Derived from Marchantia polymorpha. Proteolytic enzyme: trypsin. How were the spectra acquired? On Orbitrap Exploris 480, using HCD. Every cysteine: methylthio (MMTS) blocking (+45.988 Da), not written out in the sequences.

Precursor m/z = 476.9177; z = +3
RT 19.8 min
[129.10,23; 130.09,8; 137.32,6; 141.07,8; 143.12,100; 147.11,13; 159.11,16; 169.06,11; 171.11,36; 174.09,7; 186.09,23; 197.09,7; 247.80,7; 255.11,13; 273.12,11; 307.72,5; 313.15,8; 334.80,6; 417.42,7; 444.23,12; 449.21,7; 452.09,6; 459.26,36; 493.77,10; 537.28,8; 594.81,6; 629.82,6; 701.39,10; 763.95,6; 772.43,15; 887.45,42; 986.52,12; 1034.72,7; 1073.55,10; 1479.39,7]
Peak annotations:
mz,ion
147.11,y1
459.26,y5
701.39,y7
772.43,y8
887.45,y9
444.23,y9 2+
986.52,y10
493.77,y10 2+
1073.55,y11
537.28,y11 2+
629.82,y13 2+
171.11,b2
129.10,y1-H2O
130.09,y1-NH3
143.12,a2
186.09,int(AN)
255.11,int(ANS-H2O)
273.12,int(ANS)
313.15,int(PSGA)
Best candidate: AVANSVDANKPSGAK, probability 0.99
Modified residues: none
Calculated monoisotopic mass: 1427.7369 Da
Precursor mass error: -3.9 ppm
Share of listed intensity explained: 77%
Backbone bonds with an ion: 8 of 14
Precursor neutral mass: 1427.731 Da
Peptide ends: one end was not made by the enzyme